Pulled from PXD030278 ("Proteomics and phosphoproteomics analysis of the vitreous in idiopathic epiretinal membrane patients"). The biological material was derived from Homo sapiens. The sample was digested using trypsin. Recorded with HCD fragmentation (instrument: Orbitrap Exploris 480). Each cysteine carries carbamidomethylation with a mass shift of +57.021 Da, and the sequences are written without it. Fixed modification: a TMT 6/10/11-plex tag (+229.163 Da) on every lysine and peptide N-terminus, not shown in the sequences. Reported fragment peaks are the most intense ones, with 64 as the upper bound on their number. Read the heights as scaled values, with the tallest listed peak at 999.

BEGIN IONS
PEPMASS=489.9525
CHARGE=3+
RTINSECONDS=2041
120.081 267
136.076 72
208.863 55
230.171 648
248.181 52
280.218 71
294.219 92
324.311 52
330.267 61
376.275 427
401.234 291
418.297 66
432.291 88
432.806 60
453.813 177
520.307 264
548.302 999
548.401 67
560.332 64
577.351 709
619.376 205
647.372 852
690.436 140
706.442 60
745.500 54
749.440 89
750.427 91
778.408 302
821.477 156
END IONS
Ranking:
1) NGFVMLSNK - 0.99
Elemental formula: C60[13C]8H112N14[15N]2O17S; Error: +2.4 ppm; Explained intensity: 81%; Source protein: Vitamin K-dependent protein S (PROS1, P07225); Organism: Homo sapiens
Matched peaks:
mz,ion
120.08,F immonium
230.17,cleaved tag
376.28,y1
401.23,b2
520.31,a3
548.30,b3
577.35,y3
619.38,a4
647.37,b4
690.44,y4
778.41,b5
821.48,y5